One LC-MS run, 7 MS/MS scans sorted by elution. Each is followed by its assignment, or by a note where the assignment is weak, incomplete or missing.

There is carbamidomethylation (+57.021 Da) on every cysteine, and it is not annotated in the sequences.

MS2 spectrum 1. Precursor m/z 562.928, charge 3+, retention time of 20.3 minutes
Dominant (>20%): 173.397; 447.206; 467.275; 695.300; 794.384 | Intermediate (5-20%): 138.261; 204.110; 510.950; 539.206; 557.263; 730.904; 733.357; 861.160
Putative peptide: VRPNPDDPTGNAM(+15.99)MR
ID confidence: 0.30
Close rivals: VRPNPDDPTGNAMM(+15.99)R (0.30); another sequence or form (0.40)
The fragments leave the site open.
Fragment assignments for the first candidate:
447.206 → y8++
467.275 → b4+
539.206 → int. PNPDD
557.263 → precursor-NH3+++
695.300 → y6+
794.384 → b7+

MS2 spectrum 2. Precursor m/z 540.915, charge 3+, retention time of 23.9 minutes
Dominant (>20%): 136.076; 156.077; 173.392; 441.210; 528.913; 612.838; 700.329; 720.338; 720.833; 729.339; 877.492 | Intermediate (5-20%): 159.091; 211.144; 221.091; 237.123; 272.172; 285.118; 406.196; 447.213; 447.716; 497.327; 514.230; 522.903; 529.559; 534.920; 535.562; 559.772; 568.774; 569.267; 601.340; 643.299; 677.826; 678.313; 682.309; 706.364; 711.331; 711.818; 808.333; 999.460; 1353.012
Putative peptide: YGTYHADLGTTGVQ(+0.98)H
ID confidence: 0.99
Monoisotopic mass: 1619.7216 Da | Cleavages seen: 10 of 14
Fragment assignments:
136.076 → immonium Y
156.077 → y1+
221.091 → b2+
285.118 → y2+
441.210 → y4+
534.920 → precursor-H2O+++
559.772 → y11-H2O++
568.774 → y11++
643.299 → y6+
682.309 → y7-H2O+
700.329 → y7+
720.338 → y14-H2O++
720.833 → y14-NH3++
729.339 → y14++
808.333 → b7+
999.460 → y10+

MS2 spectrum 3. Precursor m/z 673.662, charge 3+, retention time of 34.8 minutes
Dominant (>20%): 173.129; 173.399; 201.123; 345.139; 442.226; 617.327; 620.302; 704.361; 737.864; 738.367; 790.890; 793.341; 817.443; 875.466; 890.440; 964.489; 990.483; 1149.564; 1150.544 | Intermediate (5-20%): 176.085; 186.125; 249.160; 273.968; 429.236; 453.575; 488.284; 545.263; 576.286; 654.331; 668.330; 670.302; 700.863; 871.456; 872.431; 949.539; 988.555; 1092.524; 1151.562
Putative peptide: SISAADPEVGQM(+15.99)ISEAIER
ID confidence: 0.99
Monoisotopic mass: 2017.9626 Da | Cleavages seen: 9 of 18
Fragment assignments:
173.129 → a2+
201.123 → b2+
345.139 → int. SAAD
488.284 → y4+
545.263 → b6+
617.327 → y5+
704.361 → y6+
737.864 → y13++
738.367 → y13++ isotope
817.443 → y7+
964.489 → y8+
1092.524 → y9+
1149.564 → y10+

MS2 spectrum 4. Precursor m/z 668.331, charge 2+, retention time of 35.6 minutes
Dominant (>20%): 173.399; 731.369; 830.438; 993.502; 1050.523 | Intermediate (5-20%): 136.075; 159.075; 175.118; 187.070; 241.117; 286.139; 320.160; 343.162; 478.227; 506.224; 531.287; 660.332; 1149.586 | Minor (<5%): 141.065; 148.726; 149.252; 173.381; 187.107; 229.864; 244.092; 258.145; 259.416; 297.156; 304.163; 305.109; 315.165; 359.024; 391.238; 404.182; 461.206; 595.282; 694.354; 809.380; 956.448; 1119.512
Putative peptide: N(+0.98)AVGYVAENLER
ID confidence: 0.98
Monoisotopic mass: 1334.6466 Da | Cleavages seen: 9 of 11
Fragment assignments:
136.075 → immonium Y
159.075 → a2+
175.118 → y1+
187.070 → b2+
244.092 → int. EN
258.145 → a3+
286.139 → b3+
304.163 → y2+
315.165 → a4+
320.160 → int. VGY
343.162 → b4+
478.227 → a5+
506.224 → b5+
531.287 → y4+
660.332 → y5+
731.369 → y6+
830.438 → y7+
993.502 → y8+
1050.523 → y9+
1149.586 → y10+

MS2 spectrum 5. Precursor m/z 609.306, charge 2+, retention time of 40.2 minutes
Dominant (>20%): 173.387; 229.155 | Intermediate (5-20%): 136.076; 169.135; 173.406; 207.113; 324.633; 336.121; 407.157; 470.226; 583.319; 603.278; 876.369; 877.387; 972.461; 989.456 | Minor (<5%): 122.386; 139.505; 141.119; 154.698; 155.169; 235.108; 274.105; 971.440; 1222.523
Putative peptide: AYGDPVGTDLPL
ID confidence: 0.90
Monoisotopic mass: 1216.5976 Da | Cleavages seen: 5 of 11
Fragment assignments:
136.076 → immonium Y
207.113 → a2+
229.155 → y2+
235.108 → b2+
274.105 → int. GTD
336.121 → int. YGD
407.157 → b4+
470.226 → int. PVGTD
603.278 → b6+
876.369 → b9+
971.440 → b10-H2O+
989.456 → b10+

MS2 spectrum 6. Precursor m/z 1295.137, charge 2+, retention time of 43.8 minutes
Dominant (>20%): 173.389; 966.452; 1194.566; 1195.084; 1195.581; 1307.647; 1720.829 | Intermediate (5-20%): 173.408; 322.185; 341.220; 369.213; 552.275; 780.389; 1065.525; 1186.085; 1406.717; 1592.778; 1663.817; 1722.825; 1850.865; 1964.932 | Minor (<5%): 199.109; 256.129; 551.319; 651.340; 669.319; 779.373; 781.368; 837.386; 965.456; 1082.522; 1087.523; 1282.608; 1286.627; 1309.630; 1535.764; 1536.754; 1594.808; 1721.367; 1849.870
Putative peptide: SLPTGIGNEGAGEVIEVGEEVTEFR
ID confidence: 0.99
Monoisotopic mass: 2588.2606 Da | Cleavages seen: 15 of 24
Fragment assignments:
199.109 → int. PT
256.129 → int. PTG
322.185 → y2+
369.213 → int. LPTG
551.319 → b6-H2O+
552.275 → y4+
651.340 → y5+
780.389 → y6+
966.452 → y8+
1065.525 → y9+
1087.523 → y21-NH3++
1186.085 → y23-H2O++
1194.566 → y10+
1195.084 → y23++
1195.581 → y23++ isotope
1282.608 → b14+
1286.627 → precursor-NH3++
1307.647 → y11+
1406.717 → y12+
1535.764 → y13+
1592.778 → y14+
1663.817 → y15+
1720.829 → y16+
1849.870 → y17+
1850.865 → y17+ isotope

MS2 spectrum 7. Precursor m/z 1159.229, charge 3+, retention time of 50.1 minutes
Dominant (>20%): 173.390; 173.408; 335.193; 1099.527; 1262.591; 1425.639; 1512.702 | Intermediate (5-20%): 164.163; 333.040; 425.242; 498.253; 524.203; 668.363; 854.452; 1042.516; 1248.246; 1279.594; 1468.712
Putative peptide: ATYPLQEVM(+15.99)YTQAPVIDLYYGGMWGLYSTK isolated at M+1
ID confidence: 0.85
Close rivals: another sequence or form (0.15)
Monoisotopic mass: 3473.6564 Da | Cleavages seen: 9 of 29
Fragment assignments:
335.193 → y3+
425.242 → int. PVID
498.253 → y4+
668.363 → y6+
854.452 → y7+
1042.516 → y9+
1099.527 → y10+
1262.591 → y11+
1425.639 → y12+
1512.702 → b13+

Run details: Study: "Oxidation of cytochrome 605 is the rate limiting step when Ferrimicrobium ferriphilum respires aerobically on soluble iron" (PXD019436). Source organism: Ferrimicrobium acidiphilum DSM 19497. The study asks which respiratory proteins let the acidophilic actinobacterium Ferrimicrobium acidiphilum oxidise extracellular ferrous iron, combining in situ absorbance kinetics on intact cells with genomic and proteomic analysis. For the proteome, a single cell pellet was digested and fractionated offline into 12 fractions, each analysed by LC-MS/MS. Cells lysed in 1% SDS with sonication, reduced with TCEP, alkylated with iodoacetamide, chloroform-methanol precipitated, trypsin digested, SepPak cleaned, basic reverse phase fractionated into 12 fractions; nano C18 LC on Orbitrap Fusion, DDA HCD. The sample: run type: fraction series; strain: DSM 19497; material: cells; fraction: basic reverse phase fraction 06. Enzyme: trypsin. MS/MS on Orbitrap Fusion, fragmentation by HCD.